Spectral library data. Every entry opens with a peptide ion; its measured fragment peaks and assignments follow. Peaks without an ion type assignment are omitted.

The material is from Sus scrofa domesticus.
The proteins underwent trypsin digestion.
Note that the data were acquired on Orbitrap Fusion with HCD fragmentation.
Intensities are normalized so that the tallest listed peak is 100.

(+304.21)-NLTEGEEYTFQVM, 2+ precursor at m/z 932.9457
Masse 136.08 Int. 82.0 [Y immonium]
Masse 150.06 Int. 20.3 [y1]
Masse 249.12 Int. 22.6 [y2]
Masse 316.11 Int. 9.0 [int. EGE]
Masse 359.18 Int. 12.2 [y3-H2O]
Masse 377.19 Int. 8.9 [y3]
Masse 419.25 Int. 53.9 [b1]
Masse 504.34 Int. 14.3 [a2]
Masse 532.34 Int. 45.0 [b2]
Masse 615.38 Int. 12.9 [b3-H2O]
Masse 633.39 Int. 28.6 [b3]
Masse 762.43 Int. 44.1 [b4]
Masse 819.45 Int. 24.0 [b5]
Masse 920.49 Int. 14.4 [a6]
Masse 948.49 Int. 65.7 [b6]
Masse 1049.54 Int. 11.0 [a7]
Masse 1059.52 Int. 9.1 [b7-H2O]
Masse 1077.53 Int. 100.0 [b7]
Masse 1212.61 Int. 10.6 [a8]
Masse 1240.60 Int. 25.4 [b8]
Masse 1323.63 Int. 24.2 [b9-H2O]
Masse 1341.65 Int. 13.3 [b9]
Posterior probability: 0.99

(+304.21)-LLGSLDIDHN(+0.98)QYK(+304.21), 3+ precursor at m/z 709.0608
Masse 110.07 Int. 47.8 [H immonium]
Masse 136.08 Int. 13.1 [Y immonium]
Masse 368.12 Int. 6.9 [int. DHN(+0.98)]
Masse 373.17 Int. 7.4 [int. GSLD]
Masse 390.30 Int. 16.3 [a1]
Masse 418.29 Int. 94.6 [b1]
Masse 451.31 Int. 100.0 [y1]
Masse 497.77 Int. 11.2 [y5^2+]
Masse 531.38 Int. 22.9 [b2]
Masse 588.40 Int. 12.2 [b3]
Masse 614.38 Int. 29.7 [y2]
Masse 657.42 Int. 9.1 [b4-H2O]
Masse 675.43 Int. 16.3 [b4]
Masse 692.36 Int. 8.6 [b10^2+]
Masse 724.43 Int. 9.1 [y3-H2O]
Masse 725.41 Int. 21.2 [y3-NH3]
Masse 742.44 Int. 28.6 [y3]
Masse 857.47 Int. 27.9 [y4]
Masse 903.55 Int. 39.9 [b6]
Masse 994.53 Int. 7.7 [y5]
Masse 1131.66 Int. 24.3 [b8]
Posterior probability: 0.99